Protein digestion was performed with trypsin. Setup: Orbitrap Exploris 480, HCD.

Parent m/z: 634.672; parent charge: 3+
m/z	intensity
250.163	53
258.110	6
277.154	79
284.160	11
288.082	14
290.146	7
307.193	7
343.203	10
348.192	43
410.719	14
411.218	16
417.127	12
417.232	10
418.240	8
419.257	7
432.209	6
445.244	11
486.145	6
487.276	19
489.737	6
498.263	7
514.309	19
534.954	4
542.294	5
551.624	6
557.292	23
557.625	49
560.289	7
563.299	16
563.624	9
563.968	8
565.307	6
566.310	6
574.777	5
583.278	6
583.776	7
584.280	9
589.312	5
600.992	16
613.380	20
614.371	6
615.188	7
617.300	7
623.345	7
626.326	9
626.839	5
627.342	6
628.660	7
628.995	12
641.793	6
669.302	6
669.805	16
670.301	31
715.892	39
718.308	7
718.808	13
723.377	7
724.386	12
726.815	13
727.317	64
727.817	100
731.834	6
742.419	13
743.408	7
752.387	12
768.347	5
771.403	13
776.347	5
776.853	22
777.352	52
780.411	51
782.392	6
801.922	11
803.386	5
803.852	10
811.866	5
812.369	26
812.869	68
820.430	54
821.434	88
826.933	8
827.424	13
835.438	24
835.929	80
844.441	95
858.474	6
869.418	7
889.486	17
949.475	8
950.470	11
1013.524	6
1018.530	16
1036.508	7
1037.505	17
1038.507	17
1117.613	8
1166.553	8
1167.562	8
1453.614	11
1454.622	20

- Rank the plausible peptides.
  TLQEGQKVEFEVGRGPK (prob. 99%)

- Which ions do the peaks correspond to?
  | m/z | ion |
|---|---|
| 844.441 | y15++ |
| 835.929 | y15-NH3++ |
| 780.411 | y14++ |
| 715.892 | y13++ |
| 835.438 | y15-H2O++ |
| 613.380 | y6+ |
| 514.309 | y5+ |
| 889.486 | y8+ |
| 563.299 | y15+++ |
| 1018.530 | y9+ |
| 600.992 | y16+++ |
| 771.403 | y14-H2O++ |
| 742.419 | y7+ |
| 628.995 | precursor-NH3+++ |
| 445.244 | y8++ |
| 284.160 | y3-NH3+ |
| 343.203 | b3+ |
| 1117.613 | y10+ |
| 307.193 | y6++ |
| 623.345 | y11++ |
| 628.660 | precursor-H2O+++ |
| 498.263 | b9-H2O++ |
| 723.377 | b13++ |
| 1013.524 | b9+ |
Looks chimeric with: YLAVNGDESEPGTFKDR [z=3] - b2+ 277.154, y2+ 290.146, b3+ 348.192, y3+ 418.240, y4+ 565.307, y7+ 820.430, y8+ 949.475, y9+ 1036.508